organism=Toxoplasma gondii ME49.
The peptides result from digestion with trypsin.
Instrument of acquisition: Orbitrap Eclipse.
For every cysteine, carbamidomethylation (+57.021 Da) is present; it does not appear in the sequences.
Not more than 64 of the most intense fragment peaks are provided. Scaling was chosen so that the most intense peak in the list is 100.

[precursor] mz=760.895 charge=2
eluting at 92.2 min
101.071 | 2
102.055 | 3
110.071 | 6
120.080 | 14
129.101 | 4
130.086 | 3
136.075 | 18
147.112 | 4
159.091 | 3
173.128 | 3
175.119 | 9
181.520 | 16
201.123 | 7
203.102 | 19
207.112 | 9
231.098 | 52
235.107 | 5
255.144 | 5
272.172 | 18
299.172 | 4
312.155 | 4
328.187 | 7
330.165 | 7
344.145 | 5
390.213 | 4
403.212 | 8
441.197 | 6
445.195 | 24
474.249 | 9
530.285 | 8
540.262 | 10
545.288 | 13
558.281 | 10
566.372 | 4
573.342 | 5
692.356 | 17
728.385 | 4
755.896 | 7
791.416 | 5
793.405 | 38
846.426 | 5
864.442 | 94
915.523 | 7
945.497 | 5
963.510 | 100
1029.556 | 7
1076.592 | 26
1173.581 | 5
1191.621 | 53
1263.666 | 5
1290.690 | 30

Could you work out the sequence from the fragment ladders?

With m/z 760.895 and charge 2+, the precursor has a neutral mass of 1519.775 Da.

Beginning at water plus a proton (19.018), read the y ions from the C-terminus:
y1 175.119: +156.101 = R
y2 272.172: +97.053 = P
y3 403.212: +131.040 = M
y4 474.249: +71.037 = A
y5 545.288: +71.039 = A
y6 692.356: +147.068 = F
y7 793.405: +101.049 = T
y8 864.442: +71.037 = A
y9 963.510: +99.068 = V
y10 1076.592: +113.082 = L/I
y11 1191.621: +115.029 = D
y12 1290.690: +99.069 = V
Gap between the last y ion and the whole peptide (MH+): 230.09 = possibly E + T, or M + V (order not shown)

b series, N-terminal end first, starting from the mass of a proton (1.007):
b2 231.098: +230.091 = possibly E + T, or M + V (order not shown)
b3 330.165: +99.067 = V
b4 445.195: +115.030 = D
b5 558.281: +113.086 = L/I
b7 728.385: +170.104 = possibly A + V, or G + L/I (order not shown)

These steps get as far as [230.091]VDLVATFAAMPR, leaving the gaps open. Each L may be isoleucine.

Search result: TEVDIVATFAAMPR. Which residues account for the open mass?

TE weighs 230.090, for the gap of 230.091.
Calculated mass 1519.770 Da; observed 1519.775 Da.

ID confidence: 0.99
Annotated peaks: y9 = 963.510, y8 = 864.442, y11 = 1191.621, b2 = 231.098, y7 = 793.405, y12 = 1290.690, y10 = 1076.592, b4 = 445.195, a2 = 203.102, y2 = 272.172, y6 = 692.356, imm F = 120.080, y5 = 545.288, b5-H2O = 540.262, b5 = 558.281, y1 = 175.119, y4 = 474.249, y3 = 403.212, y10-NH3++ = 530.285, internal-VDI = 328.187, b3 = 330.165, y9-H2O = 945.497, y2-NH3 = 255.144, internal-EVD = 344.145, y8-H2O = 846.426, b7 = 728.385, b3-H2O = 312.155, imm E = 102.055